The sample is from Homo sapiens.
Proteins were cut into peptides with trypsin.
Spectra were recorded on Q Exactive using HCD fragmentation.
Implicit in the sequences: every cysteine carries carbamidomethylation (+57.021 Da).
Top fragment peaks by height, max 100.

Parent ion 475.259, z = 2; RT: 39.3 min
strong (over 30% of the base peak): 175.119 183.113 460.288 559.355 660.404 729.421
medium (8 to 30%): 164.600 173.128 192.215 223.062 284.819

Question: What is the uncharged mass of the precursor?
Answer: It is 948.503 Da, since (m/z − 1.00728) × 2 gives that value.

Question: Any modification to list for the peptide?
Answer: Reportable modification: yes; oxidation on M2.

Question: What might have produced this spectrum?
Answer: {"AM(ox)ATVTALR": "near certain, 99%"}

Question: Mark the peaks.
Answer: {"175.12": "y1", "460.29": "y4", "559.36": "y5", "660.40": "y6"}

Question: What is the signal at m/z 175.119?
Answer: That's y1 at m/z 175.119, in other words the last residue (R), charge 1+.

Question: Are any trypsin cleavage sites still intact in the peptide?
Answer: Missed cleavages: none.

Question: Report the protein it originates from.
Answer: Fructose-bisphosphate aldolase C (ALDOC, P09972), residues 250 to 258; it is shared, with other genes numbering 1.

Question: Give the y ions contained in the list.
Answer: y1, y4, y5 and y6.